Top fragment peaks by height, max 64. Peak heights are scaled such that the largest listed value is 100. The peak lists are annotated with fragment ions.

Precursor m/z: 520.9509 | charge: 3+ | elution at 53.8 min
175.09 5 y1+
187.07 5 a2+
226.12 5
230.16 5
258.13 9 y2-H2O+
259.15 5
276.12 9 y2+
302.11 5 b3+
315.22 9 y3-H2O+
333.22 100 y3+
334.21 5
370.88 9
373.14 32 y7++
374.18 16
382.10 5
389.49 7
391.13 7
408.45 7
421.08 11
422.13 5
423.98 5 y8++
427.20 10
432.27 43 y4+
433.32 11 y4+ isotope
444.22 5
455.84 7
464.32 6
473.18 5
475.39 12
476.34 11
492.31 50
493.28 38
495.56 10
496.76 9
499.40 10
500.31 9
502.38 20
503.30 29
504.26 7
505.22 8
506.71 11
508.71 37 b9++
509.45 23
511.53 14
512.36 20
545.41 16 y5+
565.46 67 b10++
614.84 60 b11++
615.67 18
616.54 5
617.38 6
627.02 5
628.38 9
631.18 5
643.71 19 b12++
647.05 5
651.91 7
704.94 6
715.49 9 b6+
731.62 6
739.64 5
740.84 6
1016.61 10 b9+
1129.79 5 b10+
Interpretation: LTSWQVTEAIVGTR
Confidence: confident, 99%
Formula: C69H113N19O22; Calculated mass: 1559.8308 Da; Precursor mass error: +0.1 ppm; Intensity explained: 48%; Cleavages seen: 8 of 13; Source protein: Fungal lipase-type domain-containing protein (Tb09.211.4580, Q38D50); Protein's organism: Trypanosoma brucei

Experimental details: Organism: Trypanosoma brucei brucei TREU927. Sample conditions: strain: TREU927; material: affinity-purified mitoribosomal small subunit assembly intermediate. Peptides were generated by digestion with trypsin. The measurements were made on LTQ Orbitrap Elite. Fragment m/z values are accurate only to about 0.5.